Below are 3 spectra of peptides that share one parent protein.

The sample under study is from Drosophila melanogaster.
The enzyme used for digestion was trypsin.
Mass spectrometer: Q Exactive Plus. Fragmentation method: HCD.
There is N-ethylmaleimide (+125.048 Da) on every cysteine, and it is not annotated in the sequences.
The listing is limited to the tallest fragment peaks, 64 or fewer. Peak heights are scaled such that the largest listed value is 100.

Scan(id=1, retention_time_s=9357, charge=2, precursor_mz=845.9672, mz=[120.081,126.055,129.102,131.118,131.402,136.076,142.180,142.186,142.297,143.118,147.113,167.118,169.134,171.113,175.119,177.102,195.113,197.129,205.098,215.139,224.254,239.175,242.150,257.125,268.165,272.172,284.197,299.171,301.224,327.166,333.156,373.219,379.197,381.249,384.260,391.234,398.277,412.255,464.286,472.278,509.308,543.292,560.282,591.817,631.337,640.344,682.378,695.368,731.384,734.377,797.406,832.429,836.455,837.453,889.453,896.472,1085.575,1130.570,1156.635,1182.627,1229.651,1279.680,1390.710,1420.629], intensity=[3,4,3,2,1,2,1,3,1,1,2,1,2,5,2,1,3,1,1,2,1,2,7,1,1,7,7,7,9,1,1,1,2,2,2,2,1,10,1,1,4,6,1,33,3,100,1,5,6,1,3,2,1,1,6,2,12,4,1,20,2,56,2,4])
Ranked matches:
  IGLQPPPVGTPNFTPR (very high, 99%)
Labelled peaks:
y1	175.119
y2	272.172
y3	373.219
y6	731.384
y7	832.429
y8	889.453
y10	1085.575
y10 2+	543.292
y11	1182.627
y11 2+	591.817
y12	1279.680
y12 2+	640.344
b2	171.113
b3	284.197
b4	412.255
b5	509.308
y12-H2O 2+	631.337
y13-NH3	1390.710
y13-H2O 2+	695.368
a2	143.118
a4	384.260
precursor-NH3 2+	837.453
int(PP-CO)	167.118
int(PV-CO)	169.134
int(PP)	195.113
int(PV)	197.129
int(LQ)	242.150
int(GLQ)	299.171
int(PPPV)	391.234
immonium F	120.081

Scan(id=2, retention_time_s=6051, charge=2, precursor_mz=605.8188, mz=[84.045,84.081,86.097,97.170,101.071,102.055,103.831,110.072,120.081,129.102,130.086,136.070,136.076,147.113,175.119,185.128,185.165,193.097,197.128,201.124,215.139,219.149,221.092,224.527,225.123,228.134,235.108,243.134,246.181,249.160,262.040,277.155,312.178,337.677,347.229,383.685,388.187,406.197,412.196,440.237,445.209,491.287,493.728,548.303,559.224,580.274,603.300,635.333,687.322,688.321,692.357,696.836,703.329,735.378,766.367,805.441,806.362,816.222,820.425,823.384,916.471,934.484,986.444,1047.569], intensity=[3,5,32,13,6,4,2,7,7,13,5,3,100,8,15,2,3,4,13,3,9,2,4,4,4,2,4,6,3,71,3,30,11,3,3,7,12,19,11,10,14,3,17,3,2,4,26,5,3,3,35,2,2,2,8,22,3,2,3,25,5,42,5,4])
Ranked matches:
  YLEIGSSNSLK (very high, 99%)
Labelled peaks:
y1	147.113
y3	347.229
y5	548.303
y6	635.333
y7	692.357
y8	805.441
y9	934.484
y10	1047.569
b2	277.155
b3	406.197
y1-H2O	129.102
y1-NH3	130.086
y7-H2O 2+	337.677
y9-H2O	916.471
b3-H2O	388.187
a2	249.160
int(SL)	201.124
int(LE-CO)	215.139
int(LE-H2O)	225.123
int(LE)	243.134
immonium E-H2O	84.045
immonium K-NH3	84.081
immonium L/I	86.097
immonium E	102.055
immonium Y	136.076

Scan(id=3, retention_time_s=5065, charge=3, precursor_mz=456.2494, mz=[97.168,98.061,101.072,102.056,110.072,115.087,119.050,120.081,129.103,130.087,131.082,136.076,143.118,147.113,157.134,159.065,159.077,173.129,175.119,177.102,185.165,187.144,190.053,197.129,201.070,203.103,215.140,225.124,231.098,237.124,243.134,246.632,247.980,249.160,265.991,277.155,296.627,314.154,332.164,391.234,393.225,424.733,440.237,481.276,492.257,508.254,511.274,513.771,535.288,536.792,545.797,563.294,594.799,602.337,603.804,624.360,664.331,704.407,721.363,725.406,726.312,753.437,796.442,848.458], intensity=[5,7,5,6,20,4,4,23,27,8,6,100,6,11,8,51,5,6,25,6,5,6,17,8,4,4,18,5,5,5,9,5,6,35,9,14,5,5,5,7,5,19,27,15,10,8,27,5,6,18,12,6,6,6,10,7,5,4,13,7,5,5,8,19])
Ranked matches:
  YLEIGSSNSLKR (very high, 99%)
Labelled peaks:
y1	175.119
y6	704.407
y8	848.458
y8 2+	424.733
y9 2+	481.276
y10 2+	545.797
y11 2+	602.337
b2	277.155
y10-H2O 2+	536.792
a2	249.160
immonium E	102.056
immonium Y	136.076

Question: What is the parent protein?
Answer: Rab11 interacting protein, isoform A (Rip11, Q9VWS3).

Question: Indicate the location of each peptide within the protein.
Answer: IGLQPPPVGTPNFTPR (269-284), YLEIGSSNSLK (403-413), YLEIGSSNSLKR (403-414).

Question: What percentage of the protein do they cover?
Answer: They account for 28 of the protein's 832 residues (3%).